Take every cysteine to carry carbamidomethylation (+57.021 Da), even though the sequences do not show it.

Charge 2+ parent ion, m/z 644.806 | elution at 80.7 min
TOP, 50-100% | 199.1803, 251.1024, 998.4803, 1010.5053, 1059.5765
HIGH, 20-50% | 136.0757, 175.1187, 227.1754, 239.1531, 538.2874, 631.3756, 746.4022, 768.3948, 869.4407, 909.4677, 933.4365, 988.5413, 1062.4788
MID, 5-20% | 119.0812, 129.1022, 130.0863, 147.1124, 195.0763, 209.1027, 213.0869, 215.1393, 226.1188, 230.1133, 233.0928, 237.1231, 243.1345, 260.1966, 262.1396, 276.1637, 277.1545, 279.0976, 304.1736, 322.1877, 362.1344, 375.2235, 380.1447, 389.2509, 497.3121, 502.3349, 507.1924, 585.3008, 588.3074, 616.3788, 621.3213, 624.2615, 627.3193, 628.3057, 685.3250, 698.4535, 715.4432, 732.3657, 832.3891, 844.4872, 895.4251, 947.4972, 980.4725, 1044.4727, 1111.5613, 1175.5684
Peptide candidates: {"DYTYDELLTR": "almost certain"}
PTMs: none
Molecular formula: C57H85N13O21
Monoisotopic mass: 1287.5983 Da
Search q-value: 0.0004
Observed mass: 1287.597 Da
Order not shown by the fragments: D1-Y2
Explained peaks:
136.0757: Y immonium
175.1187: y1
251.1024: a2
276.1637: y2
279.0976: b2
362.1344: b3-H2O
380.1447: b3
389.2509: y3
502.3349: y4
631.3756: y5
746.4022: y6
909.4677: y7
1010.5053: y8

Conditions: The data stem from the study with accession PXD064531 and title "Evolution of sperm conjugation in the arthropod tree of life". Conditions of this sample: organism: Lepyronia quadrangularis; material: spermatostyles (pooled from several males); extract: SDS-PAGE gel slice, in-gel tryptic digest; fraction: gel slice 2. The enzyme used for digestion was trypsin. Acquisition was done on Orbitrap Fusion Lumos.